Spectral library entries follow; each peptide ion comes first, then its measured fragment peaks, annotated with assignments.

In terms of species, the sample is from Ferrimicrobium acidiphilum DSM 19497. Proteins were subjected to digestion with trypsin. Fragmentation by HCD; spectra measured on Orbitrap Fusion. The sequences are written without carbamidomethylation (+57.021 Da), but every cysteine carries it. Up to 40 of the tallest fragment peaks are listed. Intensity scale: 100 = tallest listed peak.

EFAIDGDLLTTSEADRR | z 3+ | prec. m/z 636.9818
157.133 3
173.390 3
231.113 5
249.123 13 a2
259.108 3 b2-18
277.118 6 b2
300.155 1 int. AID
302.150 3
330.145 5 b3-18
331.220 5 y2
348.155 4 b3
415.234 5
443.230 2 b4-18
468.231 1 y8^2
521.266 1 y14^3
524.774 2 y9^2
581.315 9 y10^2
638.829 3 y11^2
667.340 42 y12^2
715.848 4 y13-18^2
724.852 100 y13^2
772.391 2 y14-18^2
781.395 34 y14^2
807.911 1 y15-18^2
816.914 49 y15^2
890.448 2 y16^2
918.429 1 y8-17
Est. probability: 0.99

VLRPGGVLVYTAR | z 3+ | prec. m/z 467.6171
136.075 10 Y immonium
136.085 2
136.159 2
173.393 13
175.118 8 y1
185.164 9 a2
213.159 4 b2
218.278 2
229.127 3 y2-17
232.214 2
235.144 4
237.122 2
246.156 5 y2
255.636 3 y4^2
296.164 3 y5-18^2
305.171 2 y5^2
326.217 11
347.203 27 y3
368.499 2
369.262 5 b3
382.761 3
396.755 4 b8^2
406.612 2
446.289 2 b9^2
492.258 4 y4-18
493.246 3
510.266 100 y4
512.263 3
580.356 22 b6
594.846 5 y11^2
609.335 58 y5
651.423 31
651.891 6
679.425 85 b7
722.418 15 y6
764.514 17 a8
792.509 62 b8
863.586 5 a9
864.575 3
891.577 10 b9
Est. probability: 0.99

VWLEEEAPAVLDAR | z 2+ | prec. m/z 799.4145
133.286 3
145.850 5
159.092 7 W immonium
173.388 19
173.407 6
175.119 3 y1
187.086 7
243.134 8 int. LE
246.156 26 y2
258.160 24 a2
259.093 3 int. EE
272.176 6 int. WL-28
286.155 63 b2
300.172 6 int. WL
330.132 3 int. EEA
361.184 5 y3
372.177 4 int. LEE
388.135 3 int. EEE
399.240 12 b3
429.214 7 int. WLE
459.169 3
474.267 7 y4
501.221 4 int. LEEE
528.287 6 b4
572.253 4
644.375 4 y6
657.327 4 b5
741.427 100 y7
758.346 5
786.370 5 b6
812.464 52 y8
857.410 5 b7
923.505 4 y9-18
941.507 43 y9
1052.531 4 y10-18
1070.550 63 y10
1181.575 7 y11-18
1199.592 79 y11
1312.677 96 y12
1313.028 5
Est. probability: 0.99

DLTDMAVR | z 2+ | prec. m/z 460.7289
120.081 1
136.076 2
139.923 1
141.102 2
163.483 1
167.630 1
173.389 6
175.119 7 y1
183.113 4
201.124 82 a2
217.081 3 int. TD
229.119 19 b2
257.161 1 y2-17
274.188 3 y2
284.162 3
312.156 2 b3-18
330.169 3 b3
337.670 2 y6-18^2
345.225 11 y3
346.674 3 y6^2
394.208 3 y7-18^2
399.200 2
409.175 2
434.202 3
442.721 3
451.724 9 parent-18^2
476.266 33 y4
591.294 37 y5
648.312 2
674.333 3 y6-18
675.320 2 y6-17
692.341 100 y6
702.329 3
703.324 2
797.393 2
816.416 2
Est. probability: 0.99

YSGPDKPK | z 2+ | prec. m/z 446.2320
127.086 3 int. GP-28
129.102 11 y1-18
136.075 100 Y immonium
147.113 3 y1
155.081 3 int. GP
173.396 13
175.087 3
178.086 9
213.087 3 int. PD
223.108 51 a2
226.154 3 y2-18
233.092 4 b2-18
244.165 11 y2
251.103 25 b2
270.108 8 int. GPD
290.114 8 b3-18
292.674 9 y5^2
321.184 25 y6^2
323.171 2
341.182 8 int. PDK
342.018 3
357.140 5 int. SGPD
360.029 6
364.700 19 y7^2
372.260 13 y3
380.193 4
398.203 11 int. GPDK
428.714 7
437.226 6 parent-18^2
485.237 4
487.289 5 y4
520.205 2 b5
584.340 18 y5
623.351 4 y6-18
641.361 81 y6
693.354 4
710.383 4 y7-18
728.393 80 y7
738.374 3
763.363 2
Est. probability: 0.99